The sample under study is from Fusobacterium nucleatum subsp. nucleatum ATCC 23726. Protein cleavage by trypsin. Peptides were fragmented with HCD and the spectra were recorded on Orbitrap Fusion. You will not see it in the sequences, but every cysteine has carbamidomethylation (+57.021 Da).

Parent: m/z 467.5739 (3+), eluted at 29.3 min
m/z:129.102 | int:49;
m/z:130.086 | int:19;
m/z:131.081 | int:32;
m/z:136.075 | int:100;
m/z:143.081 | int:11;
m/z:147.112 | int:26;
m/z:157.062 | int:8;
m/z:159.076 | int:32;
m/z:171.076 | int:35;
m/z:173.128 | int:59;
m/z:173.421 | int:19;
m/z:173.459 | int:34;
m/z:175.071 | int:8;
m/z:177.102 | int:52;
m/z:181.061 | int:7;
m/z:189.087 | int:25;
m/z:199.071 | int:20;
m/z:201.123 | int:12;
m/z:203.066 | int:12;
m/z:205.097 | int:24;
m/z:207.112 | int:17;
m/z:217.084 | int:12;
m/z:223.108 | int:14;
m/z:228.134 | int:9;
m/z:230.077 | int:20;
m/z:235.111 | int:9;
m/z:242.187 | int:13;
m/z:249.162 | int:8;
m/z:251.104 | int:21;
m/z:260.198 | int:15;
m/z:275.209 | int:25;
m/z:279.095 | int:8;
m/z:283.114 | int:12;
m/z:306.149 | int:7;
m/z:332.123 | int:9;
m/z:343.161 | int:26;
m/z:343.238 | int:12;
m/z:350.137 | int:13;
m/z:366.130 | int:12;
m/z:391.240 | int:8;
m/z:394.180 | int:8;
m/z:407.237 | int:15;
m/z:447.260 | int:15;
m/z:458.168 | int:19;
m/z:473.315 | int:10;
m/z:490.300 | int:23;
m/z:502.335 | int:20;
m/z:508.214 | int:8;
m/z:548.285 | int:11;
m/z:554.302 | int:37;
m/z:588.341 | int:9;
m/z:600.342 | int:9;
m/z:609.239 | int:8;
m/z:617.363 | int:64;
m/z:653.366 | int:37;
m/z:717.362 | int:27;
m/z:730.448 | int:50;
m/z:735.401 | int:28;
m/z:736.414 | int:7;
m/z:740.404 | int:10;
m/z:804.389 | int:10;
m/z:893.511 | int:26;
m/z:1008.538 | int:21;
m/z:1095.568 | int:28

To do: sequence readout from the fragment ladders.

Precursor: m/z 467.5739; charge: 3+; neutral mass: 1399.700 Da.

Reading the y ions from the C-terminus, with water plus a proton (19.018) as the start:
y1 147.112: +128.094 = K
y2 275.209: +128.097 = K
y4 502.335: +227.126 = possibly A + R, or L/I + N, or Q + V
y5 617.363: +115.028 = D
y6 730.448: +113.085 = L/I
y7 893.511: +163.063 = Y
y8 1008.538: +115.027 = D
y9 1095.568: +87.030 = S
Gap from the last y ion to MH+: 305.14 = an open gap

b series | from N-terminus | start H+ (1.007):
b2 159.076: +158.069 = possibly A + S, or G + T
b3 306.149: +147.073 = F

That gives [gap 158.069]FSDYLD[gap 227.126]KK; these steps do not settle the rest. I and L are not distinguished.

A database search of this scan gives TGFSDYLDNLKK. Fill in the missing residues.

TG weighs 158.069, for the gap of 158.069.
NL weighs 227.127, for the gap of 227.126.
Peptide mass: 1399.698 Da (calculated).

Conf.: 99%
Labelled peaks:
* 147.112 = y1
* 275.209 = y2
* 502.335 = y4
* 617.363 = y5
* 730.448 = y6
* 893.511 = y7
* 447.260 = y7²⁺
* 1008.538 = y8
* 1095.568 = y9
* 548.285 = y9²⁺
* 159.076 = b2
* 306.149 = b3
* 129.102 = y1-H2O
* 130.086 = y1-NH3
* 600.342 = y5-NH3
* 131.081 = a2
* 332.123 = FSD-H2O internal
* 343.161 = LDN internal
* 350.137 = FSD internal
* 366.130 = SDY internal
* 136.075 = Imm-Y